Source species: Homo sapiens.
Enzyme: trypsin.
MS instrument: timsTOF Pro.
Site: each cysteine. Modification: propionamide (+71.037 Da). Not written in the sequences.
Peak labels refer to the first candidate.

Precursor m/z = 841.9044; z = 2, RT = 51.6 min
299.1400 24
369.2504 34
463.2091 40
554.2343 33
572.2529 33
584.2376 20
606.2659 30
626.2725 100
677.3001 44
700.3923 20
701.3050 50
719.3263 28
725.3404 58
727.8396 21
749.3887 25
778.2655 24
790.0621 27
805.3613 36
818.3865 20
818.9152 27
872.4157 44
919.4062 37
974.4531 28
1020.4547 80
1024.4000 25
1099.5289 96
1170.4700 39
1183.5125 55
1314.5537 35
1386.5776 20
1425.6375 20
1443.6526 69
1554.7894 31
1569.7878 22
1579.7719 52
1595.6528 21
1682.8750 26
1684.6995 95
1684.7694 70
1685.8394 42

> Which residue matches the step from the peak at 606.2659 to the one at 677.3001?
For a gap of 71.0342, the match is alanine (A), with residue mass 71.0371.

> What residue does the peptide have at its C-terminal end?
R = arginine.

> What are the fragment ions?
1020.4547 y8+, 1183.5125 y9+, 677.3001 y5+, 919.4062 y7+, 805.3613 y6+, 1314.5537 y10+, 369.2504 b4+, 606.2659 y4+

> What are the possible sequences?
- ALLAMYTNQAEQCR	firm

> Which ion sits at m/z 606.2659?
That's y4+ at m/z 606.2659, in other words the last 4 residues (EQCR), charge 1+.